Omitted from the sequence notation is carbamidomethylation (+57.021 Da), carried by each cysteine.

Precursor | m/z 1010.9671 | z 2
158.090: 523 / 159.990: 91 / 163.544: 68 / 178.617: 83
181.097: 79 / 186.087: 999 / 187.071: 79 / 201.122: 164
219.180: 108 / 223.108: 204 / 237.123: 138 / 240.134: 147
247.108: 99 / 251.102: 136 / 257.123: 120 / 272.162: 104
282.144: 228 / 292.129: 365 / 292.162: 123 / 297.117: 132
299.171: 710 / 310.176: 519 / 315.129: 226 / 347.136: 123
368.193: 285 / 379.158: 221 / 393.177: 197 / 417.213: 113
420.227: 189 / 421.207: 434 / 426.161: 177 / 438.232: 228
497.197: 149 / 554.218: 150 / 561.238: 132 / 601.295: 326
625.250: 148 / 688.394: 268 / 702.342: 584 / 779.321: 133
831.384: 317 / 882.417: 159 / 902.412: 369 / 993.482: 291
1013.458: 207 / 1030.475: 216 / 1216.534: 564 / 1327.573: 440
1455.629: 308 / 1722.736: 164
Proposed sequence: NAISYQQGEQAETYQYK
Match probability: 0.99
Mods: none
Explained intensity: 76%
Bond coverage: 10 of 16
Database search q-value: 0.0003
Precursor neutral mass: 2019.920 Da
Residues the ladder does not order: N1-A2, S4-Q7, G8-E9, Y16-K17
Peak labels: 186.087 (b2); 299.171 (b3); 702.342 (y5); 1216.534 (y10); 158.090 (a2); 310.176 (y2); 1327.573 (y11-NH3); 421.207 (y3-NH3); 902.412 (y7); 292.129 (internal-YQ); 601.295 (y4); 831.384 (y6); 1455.629 (y12-NH3); 368.193 (b4-H2O); 282.144 (b3-NH3); 438.232 (y3); 315.129 (internal-QGE); 379.158 (internal-SYQ); 1030.475 (y8); 1013.458 (y8-NH3); 223.108 (internal-SY-CO); 393.177 (internal-TYQ); 201.122 (internal-IS); 1722.736 (y14); 251.102 (internal-SY); 297.117 (internal-QGE-H2O); 292.162 (y2-H2O); 257.123 (internal-QQ); 187.071 (internal-GE)

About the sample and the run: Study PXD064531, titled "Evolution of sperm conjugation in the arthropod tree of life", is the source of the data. Conditions of this sample: organism: Cuerna striata; material: spermatostyles (pooled from several males); extract: SDS-PAGE gel slice, in-gel tryptic digest; fraction: gel slice 4. Peptides were produced with trypsin as the protease. Instrument of acquisition: Orbitrap Fusion Lumos.